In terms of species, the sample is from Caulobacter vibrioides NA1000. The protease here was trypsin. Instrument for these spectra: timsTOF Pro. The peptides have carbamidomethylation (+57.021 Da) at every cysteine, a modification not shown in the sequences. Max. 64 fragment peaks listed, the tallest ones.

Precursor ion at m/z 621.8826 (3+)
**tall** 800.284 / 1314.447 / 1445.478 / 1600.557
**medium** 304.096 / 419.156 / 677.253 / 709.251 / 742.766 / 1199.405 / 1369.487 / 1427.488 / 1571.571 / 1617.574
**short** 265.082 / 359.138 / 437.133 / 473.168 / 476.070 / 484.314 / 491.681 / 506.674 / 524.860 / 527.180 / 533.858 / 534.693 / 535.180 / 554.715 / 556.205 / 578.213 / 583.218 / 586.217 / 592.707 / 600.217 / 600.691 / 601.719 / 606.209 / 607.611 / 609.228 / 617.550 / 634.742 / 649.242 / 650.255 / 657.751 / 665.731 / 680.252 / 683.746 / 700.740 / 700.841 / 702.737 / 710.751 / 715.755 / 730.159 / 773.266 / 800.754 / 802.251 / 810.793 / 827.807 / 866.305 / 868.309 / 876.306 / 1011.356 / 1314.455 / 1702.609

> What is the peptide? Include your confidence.
DMGMGNMHHGMDMPGMD (prob. 99%)

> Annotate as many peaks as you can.
265.082: y2
419.156: y4
1617.574: y15
304.096: b3
606.209: b6
1011.356: b9
534.693: b10^2
1199.405: b11
600.217: b11^2
1314.447: b12
1445.478: b13
800.284: b15^2
1600.557: y15-17
866.305: y16-17^2
1427.488: b13-18

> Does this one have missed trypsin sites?
No site was missed.

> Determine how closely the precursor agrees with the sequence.
The m/z should be 621.8852 in theory, so the error is -4.1 ppm.

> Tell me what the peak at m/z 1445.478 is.
m/z 1445.478 = b13; the first 13 residues (DMGMGNMHHGMDM), charge 1+.

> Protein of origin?
Multicopper oxidase PcoA (CCNA_01015, A0A0H3C598), residues 361 to 377.